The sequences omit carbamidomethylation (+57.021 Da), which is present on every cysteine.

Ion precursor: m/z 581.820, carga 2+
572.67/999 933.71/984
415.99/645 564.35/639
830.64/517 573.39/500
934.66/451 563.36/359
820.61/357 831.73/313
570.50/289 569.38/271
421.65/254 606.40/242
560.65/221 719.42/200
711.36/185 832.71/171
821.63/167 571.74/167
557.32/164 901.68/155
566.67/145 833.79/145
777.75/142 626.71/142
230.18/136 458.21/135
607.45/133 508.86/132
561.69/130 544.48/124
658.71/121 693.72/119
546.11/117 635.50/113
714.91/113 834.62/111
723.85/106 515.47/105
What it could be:
- TQLTLWAMAK - probable, 90%
PTMs: none; Formula: C53H87N13O14S; Calculated monoisotopic mass: 1161.6216 Da; Explained intensity: 35%; Residues the ladder does not order: T1-Q2, W6-K10
Annotation: 230.18 (b2) | 557.32 (b5) | 572.67 (precursor-H2O^2) | 606.40 (y5) | 719.42 (y6) | 820.61 (y7) | 821.63 (y7+i) | 933.71 (y8) | 934.66 (y8+i)

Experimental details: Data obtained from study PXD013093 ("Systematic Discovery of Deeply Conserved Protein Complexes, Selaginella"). The analysed material came from Selaginella moellendorffii. Sample details: run type: fraction series; material: green tissue; extract: native protein extract, size exclusion chromatography; fraction: SEC fraction 30. The digesting enzyme was trypsin. Run on Orbitrap Fusion Lumos. Expect fragment mass errors of up to 0.5 m/z.